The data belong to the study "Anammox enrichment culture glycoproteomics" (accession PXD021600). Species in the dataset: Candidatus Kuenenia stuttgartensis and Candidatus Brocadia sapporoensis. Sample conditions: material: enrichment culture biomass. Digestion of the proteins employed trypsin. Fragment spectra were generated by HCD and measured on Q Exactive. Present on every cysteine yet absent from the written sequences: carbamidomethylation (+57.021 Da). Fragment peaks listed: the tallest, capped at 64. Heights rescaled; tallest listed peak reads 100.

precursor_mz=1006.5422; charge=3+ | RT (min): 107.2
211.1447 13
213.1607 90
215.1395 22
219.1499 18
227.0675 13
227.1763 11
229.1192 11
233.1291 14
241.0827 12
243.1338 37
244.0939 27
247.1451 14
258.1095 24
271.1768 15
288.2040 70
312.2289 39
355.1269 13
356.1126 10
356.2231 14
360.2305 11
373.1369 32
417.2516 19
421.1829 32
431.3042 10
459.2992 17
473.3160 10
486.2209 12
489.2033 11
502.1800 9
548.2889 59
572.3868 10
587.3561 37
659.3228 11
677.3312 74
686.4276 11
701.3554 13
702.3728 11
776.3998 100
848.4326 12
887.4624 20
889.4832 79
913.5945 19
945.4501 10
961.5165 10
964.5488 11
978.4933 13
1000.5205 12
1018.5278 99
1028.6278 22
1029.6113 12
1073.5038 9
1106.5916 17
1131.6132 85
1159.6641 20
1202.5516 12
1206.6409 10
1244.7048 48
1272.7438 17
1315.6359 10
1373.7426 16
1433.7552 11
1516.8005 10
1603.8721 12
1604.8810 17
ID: IVVFLNKVDMLEDQELLELVEMEIR (very high)
Mods: none
Molecular formula: C135H225N31O42S2
Calculated monoisotopic mass: 3016.5865 Da
Mass error: +6.1 ppm
Measured neutral mass: 3016.605 Da
Residues the ladder does not order: I1-V2, K7-V8, E12-Q14, I24-R25
Ion assignments:
211.1447 13 ?
213.1607 90 b2
215.1395 22 LE-CO internal
219.1499 18 ?
227.0675 13 ?
227.1763 11 LL internal
229.1192 11 VE internal
233.1291 14 ?
241.0827 12 ?
243.1338 37 LE internal
244.0939 27 DQ internal
247.1451 14 ?
258.1095 24 QE internal
271.1768 15 y2-NH3
288.2040 70 y2
312.2289 39 b3
355.1269 13 EDQ-H2O internal
356.1126 10 ?
356.2231 14 ?
360.2305 11 VFL internal
373.1369 32 EDQ internal
417.2516 19 y3
421.1829 32 ?
431.3042 10 a4
459.2992 17 b4
473.3160 10 ?
486.2209 12 LEDQ internal
489.2033 11 DMLE internal
502.1800 9 EDQE internal
548.2889 59 y4
572.3868 10 b5
587.3561 37 ?
659.3228 11 y5-H2O
677.3312 74 y5
686.4276 11 b6
701.3554 13 ?
702.3728 11 ?
776.3998 100 y6
848.4326 12 ?
887.4624 20 b15^2
889.4832 79 y7
913.5945 19 b8
945.4501 10 ?
961.5165 10 ?
964.5488 11 ?
978.4933 13 ?
1000.5205 12 ?
1018.5278 99 y8
1028.6278 22 b9
1029.6113 12 ?
1073.5038 9 ?
1106.5916 17 ?
1131.6132 85 y9
1159.6641 20 b10
1202.5516 12 ?
1206.6409 10 ?
1244.7048 48 y10
1272.7438 17 b11
1315.6359 10 ?
1373.7426 16 y11
1433.7552 11 ?
1516.8005 10 ?
1603.8721 12 ?
1604.8810 17 ?
Looks chimeric with: VFNISALEAGEDPYGVESNTPIIGLDLVKEFDTPTLR (4+, m/z 1005.77): 247.1451 is b2, 587.3561 is y5, 978.4933 is y8, 1106.5916 is y9, 1603.8721 is y14